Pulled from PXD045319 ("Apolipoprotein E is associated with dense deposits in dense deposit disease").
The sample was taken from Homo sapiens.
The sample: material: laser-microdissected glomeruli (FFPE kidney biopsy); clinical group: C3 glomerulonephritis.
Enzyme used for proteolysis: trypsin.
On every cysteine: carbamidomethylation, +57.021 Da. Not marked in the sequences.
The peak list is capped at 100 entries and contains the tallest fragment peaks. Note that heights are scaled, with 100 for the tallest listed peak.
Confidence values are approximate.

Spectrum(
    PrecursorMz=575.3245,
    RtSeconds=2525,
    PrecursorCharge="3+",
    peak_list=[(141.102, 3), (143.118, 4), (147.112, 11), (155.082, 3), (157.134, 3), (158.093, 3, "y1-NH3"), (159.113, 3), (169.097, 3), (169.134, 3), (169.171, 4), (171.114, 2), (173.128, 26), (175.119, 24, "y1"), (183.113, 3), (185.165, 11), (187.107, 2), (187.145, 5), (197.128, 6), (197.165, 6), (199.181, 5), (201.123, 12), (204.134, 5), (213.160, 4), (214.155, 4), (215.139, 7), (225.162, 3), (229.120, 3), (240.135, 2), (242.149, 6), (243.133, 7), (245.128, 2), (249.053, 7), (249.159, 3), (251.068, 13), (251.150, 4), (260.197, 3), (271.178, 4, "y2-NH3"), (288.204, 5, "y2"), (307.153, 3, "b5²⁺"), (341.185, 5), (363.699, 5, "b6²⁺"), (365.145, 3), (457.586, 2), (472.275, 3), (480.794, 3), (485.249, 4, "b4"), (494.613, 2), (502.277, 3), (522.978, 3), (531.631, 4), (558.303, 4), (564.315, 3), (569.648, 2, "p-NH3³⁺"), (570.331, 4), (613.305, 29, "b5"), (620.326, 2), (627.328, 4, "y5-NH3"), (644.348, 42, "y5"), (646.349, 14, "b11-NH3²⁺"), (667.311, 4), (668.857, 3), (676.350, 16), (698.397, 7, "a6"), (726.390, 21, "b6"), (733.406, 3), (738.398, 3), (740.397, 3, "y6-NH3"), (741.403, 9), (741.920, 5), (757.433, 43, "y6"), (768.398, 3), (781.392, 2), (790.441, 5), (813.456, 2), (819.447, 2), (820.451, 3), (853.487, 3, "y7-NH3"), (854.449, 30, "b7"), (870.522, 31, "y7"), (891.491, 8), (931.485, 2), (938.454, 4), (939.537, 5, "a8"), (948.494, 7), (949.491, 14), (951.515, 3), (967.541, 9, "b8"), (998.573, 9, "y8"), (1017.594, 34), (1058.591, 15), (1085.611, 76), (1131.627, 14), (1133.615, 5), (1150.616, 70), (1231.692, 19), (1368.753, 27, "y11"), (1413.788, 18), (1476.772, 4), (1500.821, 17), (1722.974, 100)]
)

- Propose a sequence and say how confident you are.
  ARQEQLQLINNQLR
Probability correct: 99%